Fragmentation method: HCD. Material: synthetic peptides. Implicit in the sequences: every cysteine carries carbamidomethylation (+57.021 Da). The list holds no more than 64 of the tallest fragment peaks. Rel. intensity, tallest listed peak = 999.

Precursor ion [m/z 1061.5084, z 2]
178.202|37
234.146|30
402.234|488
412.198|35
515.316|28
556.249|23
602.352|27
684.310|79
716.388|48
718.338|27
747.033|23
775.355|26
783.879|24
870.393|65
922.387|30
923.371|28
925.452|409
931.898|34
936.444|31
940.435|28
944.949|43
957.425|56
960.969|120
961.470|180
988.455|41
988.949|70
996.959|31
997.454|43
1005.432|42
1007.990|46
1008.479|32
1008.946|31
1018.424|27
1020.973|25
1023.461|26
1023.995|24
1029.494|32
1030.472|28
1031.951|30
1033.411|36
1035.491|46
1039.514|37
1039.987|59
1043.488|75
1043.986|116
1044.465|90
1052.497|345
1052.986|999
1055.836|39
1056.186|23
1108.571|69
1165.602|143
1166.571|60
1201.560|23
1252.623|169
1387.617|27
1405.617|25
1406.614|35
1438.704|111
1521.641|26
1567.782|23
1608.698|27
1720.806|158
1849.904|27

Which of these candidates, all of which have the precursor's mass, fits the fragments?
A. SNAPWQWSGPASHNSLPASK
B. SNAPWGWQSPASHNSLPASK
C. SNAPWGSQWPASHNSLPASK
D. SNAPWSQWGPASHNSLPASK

SNAPWQWSGPASHNSLPASK (A). Matched fragment ions of the b and y series: 21 for A, 15 for B, 15 for C and 17 for D.

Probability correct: 99%
Assigned peaks: 234.15 y2, 402.23 y4, 515.32 y5, 602.35 y6, 716.39 y7, 1108.57 y11, 1165.60 y12, 1252.62 y13, 1438.70 y14, 783.88 y15^2+, 1849.90 y17, 925.45 y17^2+, 960.97 y18^2+, 556.25 b5, 684.31 b6, 870.39 b7, 957.43 b8, 1406.61 b13, 1720.81 b16, 944.95 b18^2+, 988.46 b19^2+, 936.44 b18-NH3^2+, 1052.50 precursor-H2O^2+, 1052.99 precursor-NH3^2+, 412.20 internal-PWQ, 961.47 y18^2+ M+1, 988.95 b19^2+ M+1